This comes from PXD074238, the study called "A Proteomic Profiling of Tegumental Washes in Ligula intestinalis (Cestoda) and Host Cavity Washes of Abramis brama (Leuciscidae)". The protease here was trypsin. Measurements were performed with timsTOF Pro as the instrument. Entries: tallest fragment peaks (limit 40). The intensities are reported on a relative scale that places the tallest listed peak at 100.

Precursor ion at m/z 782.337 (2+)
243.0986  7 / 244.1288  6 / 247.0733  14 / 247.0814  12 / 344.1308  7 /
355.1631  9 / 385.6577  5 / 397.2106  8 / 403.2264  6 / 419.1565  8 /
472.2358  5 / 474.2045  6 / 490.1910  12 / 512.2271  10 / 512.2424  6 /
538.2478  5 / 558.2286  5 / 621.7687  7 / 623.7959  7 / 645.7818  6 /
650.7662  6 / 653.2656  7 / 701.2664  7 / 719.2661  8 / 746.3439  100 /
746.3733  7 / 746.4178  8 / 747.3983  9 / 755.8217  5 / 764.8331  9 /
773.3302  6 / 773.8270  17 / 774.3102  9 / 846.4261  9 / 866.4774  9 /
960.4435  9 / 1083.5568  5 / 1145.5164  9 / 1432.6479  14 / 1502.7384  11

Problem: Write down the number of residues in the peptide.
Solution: 14 residues.

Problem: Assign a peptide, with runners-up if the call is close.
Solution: MDATANDVPHDSYK
Confidence: 99%

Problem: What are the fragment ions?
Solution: 397.2106 [y3], 512.2424 [y4], 746.3439 [y6], 960.4435 [y8], 1145.5164 [y10], 623.7959 [y11(2+)], 1432.6479 [y13], 247.0733 [b2], 419.1565 [b4], 490.1910 [b5], 719.2661 [b7], 701.2664 [b7-H2O], 773.3302 [precursor-H2O(2+)], 773.8270 [precursor-NH3(2+)], 244.1288 [internal-ATA]

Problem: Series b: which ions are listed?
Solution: b2, b4, b5 and b7.

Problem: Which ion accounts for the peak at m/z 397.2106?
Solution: m/z 397.2106 is assigned as y3, that is, the last 3 residues (SYK), charge 1+.